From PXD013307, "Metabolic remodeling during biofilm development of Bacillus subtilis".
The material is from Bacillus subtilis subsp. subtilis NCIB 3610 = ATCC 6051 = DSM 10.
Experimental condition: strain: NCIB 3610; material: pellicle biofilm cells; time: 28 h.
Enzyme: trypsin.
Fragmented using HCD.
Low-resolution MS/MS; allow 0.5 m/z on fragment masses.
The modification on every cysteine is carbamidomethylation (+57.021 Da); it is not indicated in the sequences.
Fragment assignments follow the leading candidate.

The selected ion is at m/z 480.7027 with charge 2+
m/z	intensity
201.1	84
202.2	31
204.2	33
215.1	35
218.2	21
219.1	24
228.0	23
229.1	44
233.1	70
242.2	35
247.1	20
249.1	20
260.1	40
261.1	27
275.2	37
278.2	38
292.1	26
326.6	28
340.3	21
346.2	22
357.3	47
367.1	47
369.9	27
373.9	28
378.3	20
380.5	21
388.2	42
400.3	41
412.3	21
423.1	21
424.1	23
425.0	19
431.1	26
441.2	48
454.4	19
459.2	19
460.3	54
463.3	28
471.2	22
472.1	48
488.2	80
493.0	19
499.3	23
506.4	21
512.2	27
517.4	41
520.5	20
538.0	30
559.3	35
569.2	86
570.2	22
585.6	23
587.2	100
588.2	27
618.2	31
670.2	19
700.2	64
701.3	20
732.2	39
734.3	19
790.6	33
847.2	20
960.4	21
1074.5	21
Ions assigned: y2 (278.2); y3 (441.2); y4 (512.2); y5 (569.2); y6 (700.2); y2-H2O (260.1); y3-H2O (423.1); y3-NH3 (424.1); b3-H2O (373.9); b4-H2O (431.1); a2 (233.1); precursor-H2O++ (472.1); y5 isotope (570.2); y6 isotope (701.3)
Best candidate: EMMGAYMK
Probability correct: 99%
PTMs: none
Formula: C40H65N9O12S3
Calculated mass: 959.3915 Da
Mass error: -0.7 ppm
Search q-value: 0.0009
Protein match: Uncharacterized UDP-glucosyltransferase YojK (yojK, O31853)
Residues: 140-147
Protein's organism: Bacillus subtilis
Measured neutral mass: 959.391 Da